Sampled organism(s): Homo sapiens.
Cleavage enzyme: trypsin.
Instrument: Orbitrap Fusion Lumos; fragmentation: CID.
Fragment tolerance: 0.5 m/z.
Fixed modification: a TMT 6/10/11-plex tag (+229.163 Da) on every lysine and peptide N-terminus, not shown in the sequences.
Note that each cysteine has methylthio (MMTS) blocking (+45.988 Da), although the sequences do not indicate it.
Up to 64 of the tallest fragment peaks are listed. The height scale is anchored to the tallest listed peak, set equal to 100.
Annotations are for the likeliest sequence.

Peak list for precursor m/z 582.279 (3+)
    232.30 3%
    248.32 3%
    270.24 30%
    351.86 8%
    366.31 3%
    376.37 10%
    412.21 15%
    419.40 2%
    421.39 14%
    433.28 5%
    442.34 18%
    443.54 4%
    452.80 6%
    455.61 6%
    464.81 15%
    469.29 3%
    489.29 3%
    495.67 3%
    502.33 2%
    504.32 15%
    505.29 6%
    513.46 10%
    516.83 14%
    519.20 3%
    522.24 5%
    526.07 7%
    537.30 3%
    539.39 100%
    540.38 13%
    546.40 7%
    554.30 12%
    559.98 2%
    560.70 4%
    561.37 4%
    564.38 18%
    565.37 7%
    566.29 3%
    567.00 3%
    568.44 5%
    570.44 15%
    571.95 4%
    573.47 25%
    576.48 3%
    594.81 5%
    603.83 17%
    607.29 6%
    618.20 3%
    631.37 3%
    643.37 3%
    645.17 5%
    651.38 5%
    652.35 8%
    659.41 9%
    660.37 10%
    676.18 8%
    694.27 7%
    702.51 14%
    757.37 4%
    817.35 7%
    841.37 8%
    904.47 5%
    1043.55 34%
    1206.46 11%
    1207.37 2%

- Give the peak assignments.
  232.30 y2 | 270.24 y5^2 | 351.86 y6^2 | 421.39 b5^2 | 442.34 y4 | 452.80 y8^2 | 464.81 b6^2 | 513.46 b7-H2O^2 | 539.39 y5 | 540.38 y5+i | 603.83 b8^2 | 607.29 b3 | 652.35 b9^2 | 694.27 b4 | 702.51 y6 | 757.37 b11^2 | 817.35 y7 | 841.37 b5 | 904.47 y8 | 1043.55 b7 | 1206.46 b8 | 1207.37 b8+i

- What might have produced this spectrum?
  1. CVESFSDYPPLGR (0.99)

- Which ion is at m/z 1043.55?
  The ion b7 gives the peak at m/z 1043.55; it corresponds to the first 7 residues (CVESFSD), charge 1+.

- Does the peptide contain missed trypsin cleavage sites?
  No, none.

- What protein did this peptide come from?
  Elongation factor 1-alpha 1 (EEF1A1, P68104), residues 411 to 423 (shared; other genes: 1).

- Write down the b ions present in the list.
  b3, b4, b5, b6, b7, b8, b9 and b11.